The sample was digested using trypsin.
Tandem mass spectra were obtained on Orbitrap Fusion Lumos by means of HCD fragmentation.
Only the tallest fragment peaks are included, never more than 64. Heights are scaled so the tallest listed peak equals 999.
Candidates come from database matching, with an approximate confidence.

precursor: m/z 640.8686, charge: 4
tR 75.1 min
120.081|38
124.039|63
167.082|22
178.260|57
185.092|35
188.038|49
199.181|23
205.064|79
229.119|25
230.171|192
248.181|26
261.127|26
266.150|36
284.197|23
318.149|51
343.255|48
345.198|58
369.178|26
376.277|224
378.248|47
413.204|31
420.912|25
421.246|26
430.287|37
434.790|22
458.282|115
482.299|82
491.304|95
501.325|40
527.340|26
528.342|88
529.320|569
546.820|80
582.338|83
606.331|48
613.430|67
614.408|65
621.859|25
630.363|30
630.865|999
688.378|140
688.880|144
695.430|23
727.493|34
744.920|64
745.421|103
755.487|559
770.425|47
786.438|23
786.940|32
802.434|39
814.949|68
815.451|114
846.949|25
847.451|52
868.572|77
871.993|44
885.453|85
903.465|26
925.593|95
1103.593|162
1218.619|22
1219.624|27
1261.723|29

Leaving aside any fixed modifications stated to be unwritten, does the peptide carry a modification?
Yes, the peptide is modified: a TMT 6/10/11-plex tag on the N-terminus, oxidation on M8, a TMT 6/10/11-plex tag on K14 and a TMT 6/10/11-plex tag on K17.

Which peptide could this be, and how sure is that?
- [TMT6plex]-DLAILLGM[Oxidation]LDPAEK[TMT6plex]DDK[TMT6plex]	very strong

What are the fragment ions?
| m/z | ion |
|---|---|
| 376.28 | y1 |
| 491.30 | y2 |
| 606.33 | y3 |
| 482.30 | y4++ |
| 546.82 | y5++ |
| 582.34 | y6++ |
| 630.87 | y7++ |
| 420.91 | y7+++ |
| 688.38 | y8++ |
| 744.92 | y9++ |
| 846.95 | y11++ |
| 345.20 | b1 |
| 458.28 | b2 |
| 529.32 | b3 |
| 755.49 | b5 |
| 868.57 | b6 |
| 925.59 | b7 |
| 621.86 | y7-H2O++ |
| 814.95 | y11-CH4SO++ |
| 430.29 | a2 |
| 501.33 | a3 |
| 727.49 | a5 |
| 205.06 | int. GM[Oxidation] |
| 229.12 | int. LD |
| 261.13 | int. M[Oxidation]L |
| 284.20 | int. LLG |
| 318.15 | int. LGM[Oxidation] |
| 770.43 | int. PAEK[TMT6plex]D |
| 885.45 | int. PAEK[TMT6plex]DD |
| 230.17 | cleaved tag |
| 421.25 | y7+++ iso1 |
| 688.88 | y8++ iso1 |
| 745.42 | y9++ iso1 |
| 815.45 | y11-CH4SO++ iso1 |